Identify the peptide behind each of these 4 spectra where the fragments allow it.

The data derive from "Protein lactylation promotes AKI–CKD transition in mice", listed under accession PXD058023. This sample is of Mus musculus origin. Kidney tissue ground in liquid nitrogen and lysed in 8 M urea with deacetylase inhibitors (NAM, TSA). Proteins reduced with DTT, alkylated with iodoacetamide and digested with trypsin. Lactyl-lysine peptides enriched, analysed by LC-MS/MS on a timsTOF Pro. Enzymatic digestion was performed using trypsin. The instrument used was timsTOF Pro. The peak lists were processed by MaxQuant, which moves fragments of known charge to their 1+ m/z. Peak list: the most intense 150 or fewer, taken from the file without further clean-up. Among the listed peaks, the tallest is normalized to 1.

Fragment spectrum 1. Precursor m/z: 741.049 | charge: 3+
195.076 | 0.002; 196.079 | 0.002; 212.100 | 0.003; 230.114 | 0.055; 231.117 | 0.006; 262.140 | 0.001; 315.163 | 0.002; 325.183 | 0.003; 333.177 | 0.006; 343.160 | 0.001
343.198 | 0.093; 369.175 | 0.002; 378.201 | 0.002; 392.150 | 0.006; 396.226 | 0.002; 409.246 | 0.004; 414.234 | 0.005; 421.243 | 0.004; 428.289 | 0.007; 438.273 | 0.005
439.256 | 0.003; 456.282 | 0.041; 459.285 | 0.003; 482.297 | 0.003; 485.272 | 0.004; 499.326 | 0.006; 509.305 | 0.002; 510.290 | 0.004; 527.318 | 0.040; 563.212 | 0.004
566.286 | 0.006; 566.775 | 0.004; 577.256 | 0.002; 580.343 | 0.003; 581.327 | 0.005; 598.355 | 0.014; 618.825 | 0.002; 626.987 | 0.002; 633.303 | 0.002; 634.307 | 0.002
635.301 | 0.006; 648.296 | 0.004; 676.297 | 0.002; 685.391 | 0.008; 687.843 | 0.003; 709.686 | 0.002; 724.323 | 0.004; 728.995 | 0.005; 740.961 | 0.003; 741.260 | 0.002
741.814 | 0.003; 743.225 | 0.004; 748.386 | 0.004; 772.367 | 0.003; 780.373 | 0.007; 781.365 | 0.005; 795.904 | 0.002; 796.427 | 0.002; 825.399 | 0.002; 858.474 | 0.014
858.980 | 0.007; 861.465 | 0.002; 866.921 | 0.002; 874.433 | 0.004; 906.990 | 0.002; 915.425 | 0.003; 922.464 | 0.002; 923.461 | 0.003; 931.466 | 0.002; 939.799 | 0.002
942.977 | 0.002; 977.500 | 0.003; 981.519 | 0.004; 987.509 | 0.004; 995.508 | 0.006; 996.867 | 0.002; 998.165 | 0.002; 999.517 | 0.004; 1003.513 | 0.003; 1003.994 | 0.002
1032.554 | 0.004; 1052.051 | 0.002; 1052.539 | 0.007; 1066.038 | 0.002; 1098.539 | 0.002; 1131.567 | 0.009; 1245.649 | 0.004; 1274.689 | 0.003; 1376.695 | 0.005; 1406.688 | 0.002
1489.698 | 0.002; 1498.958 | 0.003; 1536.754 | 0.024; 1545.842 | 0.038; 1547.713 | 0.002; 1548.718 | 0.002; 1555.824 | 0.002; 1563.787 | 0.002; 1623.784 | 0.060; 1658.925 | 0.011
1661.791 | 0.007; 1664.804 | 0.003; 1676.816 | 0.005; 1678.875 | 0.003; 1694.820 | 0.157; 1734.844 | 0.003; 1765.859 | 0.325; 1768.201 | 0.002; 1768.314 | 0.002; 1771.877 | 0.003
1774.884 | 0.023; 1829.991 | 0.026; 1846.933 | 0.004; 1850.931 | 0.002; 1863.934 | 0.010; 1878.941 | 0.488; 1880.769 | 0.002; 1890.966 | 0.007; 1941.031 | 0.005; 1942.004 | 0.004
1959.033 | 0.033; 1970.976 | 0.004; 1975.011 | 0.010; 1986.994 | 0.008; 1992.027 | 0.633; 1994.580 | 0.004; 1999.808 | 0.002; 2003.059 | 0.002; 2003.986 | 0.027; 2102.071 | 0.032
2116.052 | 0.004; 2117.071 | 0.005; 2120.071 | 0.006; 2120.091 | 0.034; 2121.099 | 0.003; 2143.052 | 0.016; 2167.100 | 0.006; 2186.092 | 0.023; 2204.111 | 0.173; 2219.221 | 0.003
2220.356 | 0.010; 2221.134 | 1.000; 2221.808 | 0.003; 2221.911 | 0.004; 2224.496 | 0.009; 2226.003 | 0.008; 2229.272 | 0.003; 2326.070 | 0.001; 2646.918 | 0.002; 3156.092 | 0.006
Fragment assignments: 2221.134 precursor; 1992.027 y16; 1878.941 y15; 1765.859 y14; 1694.820 y13; 343.198 b3; 1623.784 y12; 230.114 b2; 456.282 b4; 527.318 b5; 2120.091 y17; 2102.071 y17-18; 2003.986 b16; 1536.754 y11; 598.355 b6; 1975.011 y16-17; 1131.567 y8; 685.391 b7; 428.289 a4; 780.373 y6; 499.326 a5; 333.177 y3; 231.117 b2 13C; 566.286 y8^2+; 581.327 b6-17; 438.273 b4-18; 1676.816 y13-18; 510.290 b5-17; 874.433 y14-18^2+; 987.509 y16-18^2+; 2121.099 y17 13C; 977.500 b9; 439.256 b4-17; 212.100 b2-18; 580.343 b6-18; 626.987 y15^3+; 633.303 y5; 315.163 y3-18; 509.305 b5-18; 931.466 y15-17^2+
Interpretation: TQILAASYELHK(hib)FYHDAK
Conf.: 0.35

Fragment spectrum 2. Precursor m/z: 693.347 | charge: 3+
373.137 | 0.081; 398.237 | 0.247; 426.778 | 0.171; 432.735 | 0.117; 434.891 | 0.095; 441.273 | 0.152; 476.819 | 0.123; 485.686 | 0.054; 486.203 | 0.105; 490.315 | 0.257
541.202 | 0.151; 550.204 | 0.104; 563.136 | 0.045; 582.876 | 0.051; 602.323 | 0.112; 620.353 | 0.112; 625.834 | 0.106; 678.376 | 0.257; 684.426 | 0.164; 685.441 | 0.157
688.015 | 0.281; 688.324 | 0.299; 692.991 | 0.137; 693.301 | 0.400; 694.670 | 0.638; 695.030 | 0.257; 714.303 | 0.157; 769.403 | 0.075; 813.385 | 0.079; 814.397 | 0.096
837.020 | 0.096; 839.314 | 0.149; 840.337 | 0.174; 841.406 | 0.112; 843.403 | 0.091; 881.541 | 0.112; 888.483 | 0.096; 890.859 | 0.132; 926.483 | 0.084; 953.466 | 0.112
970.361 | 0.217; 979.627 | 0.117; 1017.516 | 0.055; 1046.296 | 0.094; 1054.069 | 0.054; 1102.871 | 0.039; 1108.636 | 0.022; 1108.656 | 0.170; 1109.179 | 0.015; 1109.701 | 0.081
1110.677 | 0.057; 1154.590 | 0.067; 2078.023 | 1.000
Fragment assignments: 2078.023 precursor; 490.315 b8^2+; 970.361 y8; 1108.656 b9; 684.426 b5; 541.202 y9-18^2+; 839.314 y7; 979.627 b8; 620.353 b10^2+; 550.204 y9^2+; 485.686 y8^2+
Interpretation: IKVEK(hib)PVVEMDGDEM(ox)TR
Conf.: 0.35
Lower-ranked matches: IK(hib)VEKPVVEMDGDEM(ox)TR (prob. 0.05)
Positional isomers that this scan does not fully resolve.

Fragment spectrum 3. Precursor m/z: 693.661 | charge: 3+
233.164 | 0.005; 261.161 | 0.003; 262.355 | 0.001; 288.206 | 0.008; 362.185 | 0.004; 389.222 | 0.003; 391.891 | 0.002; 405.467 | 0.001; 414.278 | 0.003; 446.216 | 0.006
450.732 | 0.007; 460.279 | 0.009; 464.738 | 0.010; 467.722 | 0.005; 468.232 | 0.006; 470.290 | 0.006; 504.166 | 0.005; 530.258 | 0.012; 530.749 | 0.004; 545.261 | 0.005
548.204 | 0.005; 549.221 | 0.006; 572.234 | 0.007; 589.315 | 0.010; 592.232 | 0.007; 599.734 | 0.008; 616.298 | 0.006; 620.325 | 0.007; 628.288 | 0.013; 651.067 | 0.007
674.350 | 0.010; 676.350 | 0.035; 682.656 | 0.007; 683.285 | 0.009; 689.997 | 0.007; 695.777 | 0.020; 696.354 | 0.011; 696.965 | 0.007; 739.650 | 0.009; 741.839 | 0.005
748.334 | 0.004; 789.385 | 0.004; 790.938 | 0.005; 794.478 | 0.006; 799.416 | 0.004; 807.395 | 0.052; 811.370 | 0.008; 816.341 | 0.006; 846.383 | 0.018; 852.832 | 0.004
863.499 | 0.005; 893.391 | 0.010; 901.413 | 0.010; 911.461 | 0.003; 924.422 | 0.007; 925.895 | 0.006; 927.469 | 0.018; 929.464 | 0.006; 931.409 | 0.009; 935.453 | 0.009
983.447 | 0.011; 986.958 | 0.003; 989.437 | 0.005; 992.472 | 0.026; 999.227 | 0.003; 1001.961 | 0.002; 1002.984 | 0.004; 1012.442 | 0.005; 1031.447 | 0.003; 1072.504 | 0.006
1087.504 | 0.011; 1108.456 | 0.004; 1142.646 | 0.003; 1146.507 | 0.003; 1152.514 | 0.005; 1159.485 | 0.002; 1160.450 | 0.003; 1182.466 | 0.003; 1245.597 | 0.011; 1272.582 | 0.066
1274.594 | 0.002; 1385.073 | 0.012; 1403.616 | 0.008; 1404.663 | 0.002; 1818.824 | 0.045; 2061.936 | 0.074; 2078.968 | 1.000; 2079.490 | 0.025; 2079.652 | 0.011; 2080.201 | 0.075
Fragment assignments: 2078.968 precursor; 1272.582 b10; 807.395 y7; 1818.824 y15; 676.350 y6; 992.472 y9; 927.469 b7; 628.288 b10-17^2+; 1087.504 b8; 983.447 y16^2+; 589.315 y5; 460.279 y4; 935.453 y8; 931.409 b15^2+; 1403.616 b11; 468.232 y8^2+; 1152.514 y10; 233.164 a2; 789.385 y7-18; 389.222 b3; 261.161 b2
Interpretation: IFQAH(ox)K(lac)NC(cam)GQMSEIEAK
Conf.: 0.40

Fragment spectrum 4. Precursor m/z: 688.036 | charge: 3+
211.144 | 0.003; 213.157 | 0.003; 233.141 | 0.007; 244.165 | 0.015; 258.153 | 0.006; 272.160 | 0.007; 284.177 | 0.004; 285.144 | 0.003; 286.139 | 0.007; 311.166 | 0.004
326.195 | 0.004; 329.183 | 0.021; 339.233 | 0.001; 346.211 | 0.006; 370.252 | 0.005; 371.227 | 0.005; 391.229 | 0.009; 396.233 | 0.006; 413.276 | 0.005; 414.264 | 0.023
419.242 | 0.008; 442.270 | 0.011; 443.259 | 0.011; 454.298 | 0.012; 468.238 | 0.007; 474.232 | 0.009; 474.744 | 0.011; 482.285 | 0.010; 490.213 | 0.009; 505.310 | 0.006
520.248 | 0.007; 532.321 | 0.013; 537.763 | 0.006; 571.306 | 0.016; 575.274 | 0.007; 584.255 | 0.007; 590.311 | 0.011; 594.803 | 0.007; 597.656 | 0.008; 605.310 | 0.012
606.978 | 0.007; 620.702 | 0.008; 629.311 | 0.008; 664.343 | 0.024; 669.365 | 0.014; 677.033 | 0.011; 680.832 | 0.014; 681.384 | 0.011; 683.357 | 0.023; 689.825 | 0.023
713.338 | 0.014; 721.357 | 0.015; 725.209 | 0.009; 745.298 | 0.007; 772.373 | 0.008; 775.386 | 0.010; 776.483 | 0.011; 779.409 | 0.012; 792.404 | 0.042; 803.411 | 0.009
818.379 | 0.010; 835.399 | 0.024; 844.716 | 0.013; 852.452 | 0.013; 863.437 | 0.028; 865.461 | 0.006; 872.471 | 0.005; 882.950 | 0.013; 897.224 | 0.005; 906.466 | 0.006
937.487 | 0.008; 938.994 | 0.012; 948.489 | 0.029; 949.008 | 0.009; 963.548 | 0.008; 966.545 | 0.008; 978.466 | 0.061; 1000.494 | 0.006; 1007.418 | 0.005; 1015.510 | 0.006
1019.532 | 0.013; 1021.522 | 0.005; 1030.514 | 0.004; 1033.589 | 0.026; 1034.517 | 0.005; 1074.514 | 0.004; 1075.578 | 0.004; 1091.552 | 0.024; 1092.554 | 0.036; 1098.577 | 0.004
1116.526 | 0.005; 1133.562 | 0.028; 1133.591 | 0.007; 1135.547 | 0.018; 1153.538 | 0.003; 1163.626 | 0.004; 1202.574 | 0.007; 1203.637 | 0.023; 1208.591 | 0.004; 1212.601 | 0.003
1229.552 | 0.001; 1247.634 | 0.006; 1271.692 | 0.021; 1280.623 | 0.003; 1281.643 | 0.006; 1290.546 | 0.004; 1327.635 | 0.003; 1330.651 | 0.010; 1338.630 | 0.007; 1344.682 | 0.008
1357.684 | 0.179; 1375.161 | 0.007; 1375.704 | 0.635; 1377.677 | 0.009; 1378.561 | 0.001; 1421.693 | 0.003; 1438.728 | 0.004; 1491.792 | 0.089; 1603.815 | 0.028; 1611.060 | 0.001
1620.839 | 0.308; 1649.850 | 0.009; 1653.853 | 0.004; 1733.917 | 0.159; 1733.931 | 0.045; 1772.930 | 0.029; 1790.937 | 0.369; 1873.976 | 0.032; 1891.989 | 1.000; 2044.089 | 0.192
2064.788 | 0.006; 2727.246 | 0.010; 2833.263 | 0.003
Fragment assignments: 1891.989 y16; 1790.937 y15; 1620.839 y13; 1733.917 y14; 1491.792 y12; 1873.976 y16-18; 1772.930 y15-18; 1603.815 y13-17; 1033.589 y9; 329.183 b4; 571.306 b6; 244.165 y2; 454.298 y4; 776.483 y7; 442.270 b5; 937.487 y16-18^2+; 272.160 b3; 311.166 b4-18; 211.144 internal-PL
Interpretation: GITGIEDK(hib)EAWHGKPLPK
Conf.: 0.85
Share of listed intensity explained: 50%